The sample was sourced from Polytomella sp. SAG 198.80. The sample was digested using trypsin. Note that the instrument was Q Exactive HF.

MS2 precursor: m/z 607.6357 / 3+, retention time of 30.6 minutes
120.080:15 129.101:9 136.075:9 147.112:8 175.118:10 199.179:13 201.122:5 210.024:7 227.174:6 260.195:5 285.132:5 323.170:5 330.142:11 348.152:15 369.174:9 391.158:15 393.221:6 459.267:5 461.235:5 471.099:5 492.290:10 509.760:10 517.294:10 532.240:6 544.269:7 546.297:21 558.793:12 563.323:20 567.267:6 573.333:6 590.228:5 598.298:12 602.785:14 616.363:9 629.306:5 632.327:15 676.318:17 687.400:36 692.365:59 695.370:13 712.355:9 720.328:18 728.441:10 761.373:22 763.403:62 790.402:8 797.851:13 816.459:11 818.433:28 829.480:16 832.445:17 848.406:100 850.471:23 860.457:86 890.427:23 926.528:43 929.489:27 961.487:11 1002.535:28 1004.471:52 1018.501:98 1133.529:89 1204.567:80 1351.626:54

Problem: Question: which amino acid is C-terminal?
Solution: K = lysine.

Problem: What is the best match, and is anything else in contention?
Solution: ILNEFADGLSEAEREK
Estimated probability: 0.99
Other contenders: -

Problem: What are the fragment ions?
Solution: immonium F (120.080), y1-H2O+ (129.101), y1+ (147.112), a2+ (199.179), int. LS (201.122), b2+ (227.174), int. EFA-H2O (330.142), int. EFA (348.152), int. NEF (391.158), y9++ (509.760), y14+++ (532.240), y4-NH3+ (544.269), y10++ (567.267), y11++ (602.785), y5+ (632.327), y12++ (676.318), y6+ (761.373), y14++ (797.851), y7+ (848.406), y8+ (961.487), y9+ (1018.501), y10+ (1133.529), y11+ (1204.567), y12+ (1351.626)